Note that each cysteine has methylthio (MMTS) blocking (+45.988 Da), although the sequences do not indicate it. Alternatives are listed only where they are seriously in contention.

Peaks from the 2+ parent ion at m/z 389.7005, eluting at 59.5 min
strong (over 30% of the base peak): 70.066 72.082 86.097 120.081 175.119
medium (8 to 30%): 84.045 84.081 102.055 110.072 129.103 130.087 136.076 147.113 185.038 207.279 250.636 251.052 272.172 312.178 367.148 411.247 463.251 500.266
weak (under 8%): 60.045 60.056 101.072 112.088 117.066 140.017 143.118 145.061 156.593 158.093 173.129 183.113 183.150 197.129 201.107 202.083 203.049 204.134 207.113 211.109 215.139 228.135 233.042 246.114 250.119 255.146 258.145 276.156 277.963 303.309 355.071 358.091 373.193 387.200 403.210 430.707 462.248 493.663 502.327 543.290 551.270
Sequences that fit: {"LNAICAK": 0.70}
Precursor neutral mass: 777.386 Da
Matched peaks: immonium K-NH3 = 84.08, immonium L/I = 86.10, y1-H2O+ = 129.10, y1-NH3+ = 130.09, y1+ = 147.11, b2-NH3+ = 211.11, b2+ = 228.14, y3+ = 367.15, y5+ = 551.27

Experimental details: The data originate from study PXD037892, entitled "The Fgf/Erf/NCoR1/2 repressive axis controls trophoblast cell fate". The sample comes from Mus musculus. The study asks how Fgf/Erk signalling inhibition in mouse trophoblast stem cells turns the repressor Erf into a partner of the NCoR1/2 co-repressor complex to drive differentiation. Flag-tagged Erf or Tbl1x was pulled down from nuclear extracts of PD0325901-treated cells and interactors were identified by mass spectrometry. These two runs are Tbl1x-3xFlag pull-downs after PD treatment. For digestion, trypsin was used. Fragmentation method: HCD.